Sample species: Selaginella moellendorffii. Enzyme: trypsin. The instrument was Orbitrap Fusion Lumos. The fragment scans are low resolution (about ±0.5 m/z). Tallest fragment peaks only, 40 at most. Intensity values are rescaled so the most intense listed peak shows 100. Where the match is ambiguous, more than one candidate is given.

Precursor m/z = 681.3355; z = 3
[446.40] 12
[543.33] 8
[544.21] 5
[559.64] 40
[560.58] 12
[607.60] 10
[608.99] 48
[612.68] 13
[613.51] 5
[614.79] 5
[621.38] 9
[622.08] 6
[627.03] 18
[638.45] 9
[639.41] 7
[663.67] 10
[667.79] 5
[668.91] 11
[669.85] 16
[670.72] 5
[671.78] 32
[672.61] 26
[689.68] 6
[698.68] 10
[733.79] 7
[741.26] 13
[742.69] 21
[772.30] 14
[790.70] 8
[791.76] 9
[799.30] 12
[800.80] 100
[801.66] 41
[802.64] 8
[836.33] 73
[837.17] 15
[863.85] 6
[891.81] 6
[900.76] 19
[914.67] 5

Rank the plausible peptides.
AGNEAGFEQHSIELIEAAR (99%)

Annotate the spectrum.
446.40,y(4)
559.64,y(5)
914.67,y(8)
698.68,y(12) 2+
772.30,y(13) 2+
800.80,y(14) 2+
836.33,y(15) 2+
900.76,y(16) 2+
621.38,b(12) 2+
742.69,b(14) 2+
799.30,b(15) 2+
863.85,b(16) 2+
689.68,y(12)-H2O 2+
791.76,y(14)-H2O 2+
891.81,y(16)-H2O 2+
612.68,b(12)-H2O 2+
560.58,y(5) iso1

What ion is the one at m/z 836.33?
The peak at m/z 836.33 is assigned to y(15) 2+, which represents the last 15 residues (AGFEQHSIELIEAAR), charge 2+.

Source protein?
Acyl-coenzyme A oxidase (SELMODRAFT_442553, D8RTZ2), residues 508 to 526; number of other genes with the same peptide: 1.

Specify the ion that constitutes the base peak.
m/z 800.80 is y(14) 2+: the last 14 residues (GFEQHSIELIEAAR), charge 2+.